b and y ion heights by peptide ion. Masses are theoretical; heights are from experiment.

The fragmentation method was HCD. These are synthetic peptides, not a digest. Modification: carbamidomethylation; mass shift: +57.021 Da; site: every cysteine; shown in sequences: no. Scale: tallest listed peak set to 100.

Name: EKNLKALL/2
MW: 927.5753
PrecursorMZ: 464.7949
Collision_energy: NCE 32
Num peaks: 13
132.102 100 y1
245.186 53 y2
258.145 11 b2
316.223 4 y3
372.188 26 b3
400.274 34 y7++
444.318 64 y4
485.272 16 b4
557.402 29 y5
613.367 12 b5
671.445 49 y6
684.404 33 b6
797.488 16 b7

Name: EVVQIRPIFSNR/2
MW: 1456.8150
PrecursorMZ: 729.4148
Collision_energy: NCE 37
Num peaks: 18
175.119 100 y1
229.118 54 b2
289.162 11 y2
328.187 54 b3
363.219 7 b6++
376.194 10 y3
456.245 12 b4
501.796 6 y8++
523.262 10 y4
565.825 5 y9++
569.329 5 b5
615.359 8 y10++
664.893 27 y11++
725.430 14 b6
733.399 97 y6
1082.636 10 b9
1169.668 7 b10
1283.711 16 b11

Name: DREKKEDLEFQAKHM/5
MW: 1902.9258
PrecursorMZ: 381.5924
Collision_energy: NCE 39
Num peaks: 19
150.058 42 y1
272.135 24 b2
287.117 100 y2
301.151 11 b7+++
329.188 12 b5++
381.192 25 y6++
393.709 27 b6++
401.178 21 b3
415.212 13 y3
451.222 35 b7++
486.249 23 y4
502.255 4 y8++
507.764 19 b8++
529.273 31 b4
572.286 8 b9++
614.308 6 y5
657.368 9 b5
761.376 5 y6
786.410 8 b6

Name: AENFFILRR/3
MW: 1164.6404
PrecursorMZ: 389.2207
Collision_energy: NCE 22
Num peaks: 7
175.119 2 y1
201.087 13 b2
279.198 2 y4++
352.732 4 y5++
426.266 9 y6++
483.288 100 y7++
547.809 29 y8++

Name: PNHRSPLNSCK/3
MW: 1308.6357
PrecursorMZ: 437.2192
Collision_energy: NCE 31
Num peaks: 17
147.113 56 y1
212.103 30 b2
253.135 12 b4++
296.651 7 b5++
307.143 28 y2
345.178 8 b6++
359.681 8 y6++
394.175 25 y3
401.720 12 b7++
458.741 7 b8++
481.248 21 y8++
502.257 17 b9++
508.218 31 y4
549.777 100 y9++
606.799 97 y10++
621.302 15 y5
718.355 19 y6

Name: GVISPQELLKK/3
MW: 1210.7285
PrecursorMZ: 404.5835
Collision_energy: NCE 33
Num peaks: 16
147.113 26 y1
157.097 33 b2
270.181 3 b3
275.208 18 y2
357.213 2 b4
379.742 2 y6++
388.292 12 y3
428.269 100 y7++
454.266 1 b5
471.785 33 y8++
501.376 12 y4
582.325 3 b6
630.419 27 y5
758.477 28 y6
855.530 36 y7
942.562 11 y8

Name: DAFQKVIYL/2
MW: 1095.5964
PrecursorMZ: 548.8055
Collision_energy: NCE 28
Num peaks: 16
132.102 39 y1
187.071 16 b2
295.165 91 y2
334.140 11 b3
345.184 3 b6++
401.727 1 b7++
408.249 3 y3
455.773 14 y7++
462.198 14 b4
590.293 14 b5
635.413 18 y5
689.362 69 b6
763.471 17 y6
802.446 100 b7
910.540 11 y7
965.509 25 b8

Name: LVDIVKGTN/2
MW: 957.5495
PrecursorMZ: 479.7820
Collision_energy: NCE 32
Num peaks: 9
133.061 10 y1
213.160 49 b2
291.130 4 y3
328.187 62 b3
419.225 87 y4
518.293 45 y5
631.377 19 y6
746.404 100 y7
845.473 15 y8

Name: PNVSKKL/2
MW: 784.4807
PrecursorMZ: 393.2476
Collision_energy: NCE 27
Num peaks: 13
132.102 22 y1
212.103 83 b2
260.197 34 y2
311.171 26 b3
327.700 61 b6++
344.721 10 y6++
388.292 8 y3
398.203 10 b4
475.324 40 y4
526.298 14 b5
574.392 70 y5
654.393 8 b6
688.435 100 y6